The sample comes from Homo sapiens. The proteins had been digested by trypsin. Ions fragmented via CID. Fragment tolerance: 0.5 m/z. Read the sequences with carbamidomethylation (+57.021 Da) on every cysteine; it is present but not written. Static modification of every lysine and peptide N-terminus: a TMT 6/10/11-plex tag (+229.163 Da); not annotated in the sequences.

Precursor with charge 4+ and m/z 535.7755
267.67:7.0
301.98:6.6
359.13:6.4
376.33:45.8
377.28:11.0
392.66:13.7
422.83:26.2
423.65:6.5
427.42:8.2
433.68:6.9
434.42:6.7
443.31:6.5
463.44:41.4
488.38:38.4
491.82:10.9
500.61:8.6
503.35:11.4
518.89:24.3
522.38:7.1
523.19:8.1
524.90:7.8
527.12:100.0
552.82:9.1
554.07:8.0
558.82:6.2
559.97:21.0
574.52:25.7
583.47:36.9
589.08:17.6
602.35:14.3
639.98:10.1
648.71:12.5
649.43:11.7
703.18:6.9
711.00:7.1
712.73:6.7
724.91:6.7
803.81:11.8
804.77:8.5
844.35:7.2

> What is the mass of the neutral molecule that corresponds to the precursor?
2139.073 Da, from (m/z − 1.00728) × 4.

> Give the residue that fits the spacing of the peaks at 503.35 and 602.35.
Subtraction gives 99.00, which matches the residue mass of valine (V) (99.07).

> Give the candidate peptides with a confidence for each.
SWVNQMESQTGEASK, probability 0.99

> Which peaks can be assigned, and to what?
267.67 = y3^2; 376.33 = y1; 377.28 = y1+i; 463.44 = y2; 488.38 = b6^2; 503.35 = b2; 518.89 = y8^2; 552.82 = b7^2; 574.52 = y9-H2O^2 or a3; 583.47 = y9^2; 602.35 = b3; 639.98 = y10-H2O^2; 648.71 = y10^2; 711.00 = b10^2; 803.81 = b12^2; 844.35 = b5

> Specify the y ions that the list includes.
y1, y2, y3, y8, y9 and y10.